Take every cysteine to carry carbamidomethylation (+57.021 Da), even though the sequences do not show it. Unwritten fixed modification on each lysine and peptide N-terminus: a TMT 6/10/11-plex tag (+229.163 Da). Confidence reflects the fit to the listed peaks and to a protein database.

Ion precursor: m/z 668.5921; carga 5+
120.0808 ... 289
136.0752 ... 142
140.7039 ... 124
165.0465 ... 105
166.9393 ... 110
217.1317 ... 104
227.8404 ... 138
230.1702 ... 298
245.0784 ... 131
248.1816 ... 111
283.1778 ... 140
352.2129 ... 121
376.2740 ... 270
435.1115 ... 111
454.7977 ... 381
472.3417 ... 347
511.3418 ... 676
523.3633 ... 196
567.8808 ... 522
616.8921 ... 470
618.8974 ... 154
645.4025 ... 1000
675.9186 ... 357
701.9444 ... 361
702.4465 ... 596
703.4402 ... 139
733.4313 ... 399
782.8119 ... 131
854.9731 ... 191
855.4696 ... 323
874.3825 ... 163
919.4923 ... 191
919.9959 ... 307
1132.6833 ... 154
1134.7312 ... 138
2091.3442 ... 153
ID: RPNVVLLLTDDQDEVLGGMTPLKK (near certain)
Molecular formula: C140[13C]12H259N34[15N]3O43S; Calculated monoisotopic mass: 3337.9252 Da; Precursor mass error: -0.3 ppm; Backbone bonds with an ion: 12 of 23; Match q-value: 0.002; From protein: N-acetylglucosamine-6-sulfatase (GNS, P15586); Organism: Homo sapiens
Explained peaks: 376.2740 (y1), 472.3417 (y4²⁺), 616.8921 (y7²⁺), 645.4025 (y8²⁺), 701.9444 (y9²⁺), 454.7977 (b6²⁺), 511.3418 (b7²⁺), 567.8808 (b8²⁺), 675.9186 (b10²⁺), 733.4313 (b11²⁺), 854.9731 (b13²⁺), 919.4923 (b14²⁺), 245.0784 (internal DE), 230.1702 (whole tag), 702.4465 (y9²⁺+i), 855.4696 (b13²⁺+i), 919.9959 (b14²⁺+i)

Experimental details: The sample was obtained from Homo sapiens. Conditions of this sample: material: vitreous humor. Digestion was done with trypsin. Recorded with HCD fragmentation (instrument: Orbitrap Exploris 480).